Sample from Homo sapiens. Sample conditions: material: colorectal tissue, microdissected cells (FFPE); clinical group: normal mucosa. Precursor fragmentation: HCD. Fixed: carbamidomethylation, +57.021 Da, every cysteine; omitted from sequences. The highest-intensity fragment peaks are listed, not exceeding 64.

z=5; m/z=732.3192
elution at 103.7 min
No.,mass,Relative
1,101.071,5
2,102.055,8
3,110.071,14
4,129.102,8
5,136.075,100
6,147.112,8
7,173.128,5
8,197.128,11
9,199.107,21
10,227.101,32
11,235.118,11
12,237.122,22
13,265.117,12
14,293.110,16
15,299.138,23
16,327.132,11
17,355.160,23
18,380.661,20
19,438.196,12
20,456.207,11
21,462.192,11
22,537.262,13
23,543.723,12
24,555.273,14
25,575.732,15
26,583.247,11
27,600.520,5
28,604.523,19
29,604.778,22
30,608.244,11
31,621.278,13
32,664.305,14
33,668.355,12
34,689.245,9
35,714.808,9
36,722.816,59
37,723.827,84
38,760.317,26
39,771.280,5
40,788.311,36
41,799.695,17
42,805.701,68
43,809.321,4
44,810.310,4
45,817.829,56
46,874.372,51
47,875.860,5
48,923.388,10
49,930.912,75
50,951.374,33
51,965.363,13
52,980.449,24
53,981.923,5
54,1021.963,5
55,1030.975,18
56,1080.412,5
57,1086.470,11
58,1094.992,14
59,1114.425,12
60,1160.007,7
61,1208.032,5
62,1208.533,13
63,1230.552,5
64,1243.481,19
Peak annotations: 147.11 = y1 +K, 760.32 = y12^2+, 817.83 = y13^2+ +D, 874.37 = y14^2+ +I, 583.25 = y14^3+, 930.91 = y15^2+ +L, 980.45 = y16^2+ +V, 1030.98 = y17^2+ +T, 1094.99 = y18^2+ +Q, 805.70 = y20^3+ +PE, 689.25 = b6, 788.31 = b7 +V, 951.37 = b8 +Y, 1243.48 = b10 +YE, 129.10 = y1-H2O, 809.32 = y13-NH3^2+, 1021.96 = y17-H2O^2+, 771.28 = b7-NH3, 199.11 = int. EP-CO, 227.10 = int. EP, 265.12 = int. YE-CO, 293.11 = int. YE, 299.14 = int. YY-CO, 327.13 = int. YY, 355.16 = int. PEQ, 456.21 = int. PEQT, 555.27 = int. PEQTV, 668.36 = int. PEQTVL, 101.07 = imm(Q), 102.06 = imm(E), 110.07 = imm(H), 136.08 = imm(Y)
Peptide call: GCYHNGVYYEPEQTVLIDNCRQQCTCHAGK [0.90]
Monoisotopic mass: 3656.5653 Da; Matched intensity: 62%; Bond coverage: 12 of 29; Neutral mass: 3656.560 Da; Stretches of unproven order: G1-G6, Y9-E10, P11-E12, N19-G29